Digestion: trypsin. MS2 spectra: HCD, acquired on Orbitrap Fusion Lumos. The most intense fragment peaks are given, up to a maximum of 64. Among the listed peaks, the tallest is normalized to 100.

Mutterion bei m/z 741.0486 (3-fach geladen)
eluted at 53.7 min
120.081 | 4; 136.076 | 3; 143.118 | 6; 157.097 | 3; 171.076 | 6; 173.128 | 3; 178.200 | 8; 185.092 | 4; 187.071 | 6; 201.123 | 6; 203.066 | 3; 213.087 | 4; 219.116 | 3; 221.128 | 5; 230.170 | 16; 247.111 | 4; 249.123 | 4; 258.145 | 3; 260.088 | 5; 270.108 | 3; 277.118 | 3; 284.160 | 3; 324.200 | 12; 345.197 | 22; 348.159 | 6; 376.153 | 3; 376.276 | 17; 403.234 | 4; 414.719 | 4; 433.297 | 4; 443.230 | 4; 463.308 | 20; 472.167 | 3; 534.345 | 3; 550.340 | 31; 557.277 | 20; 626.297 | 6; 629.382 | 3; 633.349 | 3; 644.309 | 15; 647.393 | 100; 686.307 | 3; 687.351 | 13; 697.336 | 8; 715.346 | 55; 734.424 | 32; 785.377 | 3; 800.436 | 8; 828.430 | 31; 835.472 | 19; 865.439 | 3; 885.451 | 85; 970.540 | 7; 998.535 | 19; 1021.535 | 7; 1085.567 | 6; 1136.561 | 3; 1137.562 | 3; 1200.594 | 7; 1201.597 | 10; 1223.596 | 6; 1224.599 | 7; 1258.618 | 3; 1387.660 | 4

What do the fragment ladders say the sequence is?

Neutral mass 2220.124 Da (precursor m/z 741.0486, 3+).

y-ion ladder, read starting at the C-terminus, from H2O plus a proton (19.018):
y1 376.276: +357.258 = K(+229.16)
y2 463.308: +87.032 = S
y3 550.340: +87.032 = S
y4 647.393: +97.053 = P
y5 734.424: +87.031 = S
y6 835.472: +101.048 = T
y? 1021.535: +186.063 = tentatively W, or A + D, or E + G, order unknown
y? 1136.561: +115.026 = D
y? 1223.596: +87.035 = S
Taking the last y ion from MH+ leaves 997.54 = an open gap

b-ion series, N-terminus onward, starting at 1.007 (a proton):
b1 345.197: +344.190 = D with the terminal +229.16
b3 557.277: +212.080 = tentatively D + P, order unknown
b4 644.309: +87.032 = S
b5 715.346: +71.037 = A
b6 828.430: +113.084 = L/I
b7 885.451: +57.021 = G
b8 998.535: +113.084 = L/I
b9 1085.567: +87.032 = S
b10 1200.594: +115.027 = D

So far the sequence reads [TMT6plex]-D{212.080}SALGLSD{186.063}TSPSSK[TMT6plex], with masses in place of the unread parts. L stands for leucine or isoleucine, which have the same mass.

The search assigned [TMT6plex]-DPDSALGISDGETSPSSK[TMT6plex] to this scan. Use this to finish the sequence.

212.080 = PD (calculated 212.080)
186.063 = GE (calculated 186.064)
Its calculated mass is 2220.116 Da, and the precursor gives 2220.124.

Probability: 99%
Peak assignments: 157.097 [internal-SP-CO]; 173.128 [internal-IS-CO]; 185.092 [internal-SP]; 187.071 [internal-GE]; 201.123 [internal-IS]; 203.066 [internal-DS]; 213.087 [internal-PD]; 230.170 [tag ion]; 258.145 [internal-GIS]; 260.088 [internal-SDG]; 324.200 [y4²⁺]; 345.197 [b1]; 376.276 [y1]; 463.308 [y2]; 550.340 [y3]; 557.277 [b3]; 626.297 [b4-H2O]; 629.382 [y4-H2O]; 644.309 [b4]; 647.393 [y4]; 687.351 [a5]; 697.336 [b5-H2O]; 715.346 [b5]; 734.424 [y5]; 800.436 [a6]; 828.430 [b6]; 835.472 [y6]; 885.451 [b7]; 970.540 [a8]; 998.535 [b8]; 1021.535 [y8]; 1085.567 [b9]; 1136.561 [y9]; 1137.562 [y9 13C]; 1200.594 [b10]; 1201.597 [b10 13C]; 1223.596 [y10]; 1224.599 [y10 13C]